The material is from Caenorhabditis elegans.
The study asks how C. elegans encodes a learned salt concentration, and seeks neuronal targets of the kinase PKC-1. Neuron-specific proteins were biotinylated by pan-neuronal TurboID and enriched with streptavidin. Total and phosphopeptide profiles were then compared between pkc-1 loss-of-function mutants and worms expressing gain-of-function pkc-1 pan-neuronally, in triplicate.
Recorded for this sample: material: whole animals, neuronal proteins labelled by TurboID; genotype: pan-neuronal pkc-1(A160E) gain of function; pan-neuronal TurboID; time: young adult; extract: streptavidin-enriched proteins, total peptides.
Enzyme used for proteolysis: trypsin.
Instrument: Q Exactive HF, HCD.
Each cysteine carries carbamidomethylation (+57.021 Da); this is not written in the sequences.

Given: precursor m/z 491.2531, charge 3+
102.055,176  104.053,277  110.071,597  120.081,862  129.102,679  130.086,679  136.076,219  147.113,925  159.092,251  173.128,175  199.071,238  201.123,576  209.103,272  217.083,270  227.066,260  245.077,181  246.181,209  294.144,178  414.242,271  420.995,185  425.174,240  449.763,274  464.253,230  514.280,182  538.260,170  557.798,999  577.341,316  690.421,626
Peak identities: y1 +K (147.11) | y2 +V (246.18) | y4 +MS (464.25) | y5 +I (577.34) | y6 +I (690.42) | y7 2+ +H (414.24) | y8 2+ +A (449.76) | y9 2+ +E (514.28) | y10 2+ +S (557.80) | b2 +ED (245.08) | y1-H2O (129.10) | y1-NH3 (130.09) | b2-H2O (227.07) | a1 (102.06) | a2 (217.08) | internal LS-CO (173.13) | internal LS (201.12) | internal AH (209.10) | internal SEAH (425.17) | M immonium (104.05) | H immonium (110.07)
Possible sequences: {"EDLSEAHIIMSVK": "99%"}
Modifications: none; Error: -0.9 ppm; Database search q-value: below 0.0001; Protein: Saccharopine dehydrogenase (aass-1, U4PFH6); Species: Caenorhabditis elegans; Measured neutral mass: 1470.737 Da